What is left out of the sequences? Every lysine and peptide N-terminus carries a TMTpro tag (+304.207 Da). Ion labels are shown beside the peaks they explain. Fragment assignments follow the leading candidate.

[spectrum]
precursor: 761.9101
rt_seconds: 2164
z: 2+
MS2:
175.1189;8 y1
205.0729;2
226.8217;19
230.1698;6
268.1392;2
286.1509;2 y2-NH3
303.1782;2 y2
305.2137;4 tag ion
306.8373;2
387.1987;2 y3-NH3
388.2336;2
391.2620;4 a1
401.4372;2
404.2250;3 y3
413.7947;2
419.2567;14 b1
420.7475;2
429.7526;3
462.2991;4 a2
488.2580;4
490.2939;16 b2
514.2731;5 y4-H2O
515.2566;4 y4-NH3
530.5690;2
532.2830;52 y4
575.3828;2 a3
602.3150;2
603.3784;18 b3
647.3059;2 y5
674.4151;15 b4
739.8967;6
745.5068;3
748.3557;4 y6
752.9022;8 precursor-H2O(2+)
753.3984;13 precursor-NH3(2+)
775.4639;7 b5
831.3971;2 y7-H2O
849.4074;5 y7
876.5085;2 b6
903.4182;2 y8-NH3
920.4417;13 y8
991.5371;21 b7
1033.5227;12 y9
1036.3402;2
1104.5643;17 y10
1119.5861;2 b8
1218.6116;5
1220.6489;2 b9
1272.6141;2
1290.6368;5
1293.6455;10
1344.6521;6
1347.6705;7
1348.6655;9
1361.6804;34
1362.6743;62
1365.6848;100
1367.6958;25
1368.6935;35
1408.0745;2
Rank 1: NALATTDQTQR, near certain
Modified residues: only the fixed ones | Molecular formula: C56[13C]7H108N18[15N]2O23 | Calculated monoisotopic mass: 1521.8072 Da | Share of listed intensity explained: 43% | Cleavages seen: 10 of 10 | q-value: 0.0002

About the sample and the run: Protease: trypsin. Spectra were acquired on Orbitrap Fusion Lumos.